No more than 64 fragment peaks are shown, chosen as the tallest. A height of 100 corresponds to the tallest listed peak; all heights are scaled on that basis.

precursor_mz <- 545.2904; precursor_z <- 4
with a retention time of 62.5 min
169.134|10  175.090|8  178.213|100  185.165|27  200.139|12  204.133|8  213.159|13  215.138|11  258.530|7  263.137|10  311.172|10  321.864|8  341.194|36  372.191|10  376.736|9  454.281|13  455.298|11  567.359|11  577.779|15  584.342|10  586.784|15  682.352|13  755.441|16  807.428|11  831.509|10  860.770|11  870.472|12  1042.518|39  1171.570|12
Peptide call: VLK[GG]EPVNLEGDDTSLIHGK [0.99]
Monoisotopic mass: 2177.1328 Da | Mass error: -0.1 ppm | Cleavages seen: 11 of 18 | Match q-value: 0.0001 | From protein: Sodium-dependent neutral amino acid transporter B(0)AT2 (SLC6A15, Q9H2J7) | Order taken from the database: V1-L2, P5-L8, G10-D11, T13-S14, G18-K19
Fragment matches: a(2) (185.17) | y(2) (204.13) | b(2) (213.16) | internal-PVN (311.17) | y(3) (341.19) | internal-K[GG]E (372.19) | y(4) (454.28) | b(3) (455.30) | y(5) (567.36) | y(11)-NH3(2+) (577.78) | b(4) (584.34) | y(7) (755.44) | y(8) (870.47) | y(10) (1042.52) | y(11) (1171.57)

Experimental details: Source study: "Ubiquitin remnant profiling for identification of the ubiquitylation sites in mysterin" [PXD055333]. The sample material stems from Homo sapiens. The sample: strain: HEK293T; material: cells; genotype: mysterin RING finger and RZ finger mutant (H4014N/H4509A) overexpression; extract: K-ε-GG ubiquitin remnant peptide enrichment. Digestion: trypsin. Spectra were acquired by HCD fragmentation; the instrument was Orbitrap Fusion Lumos.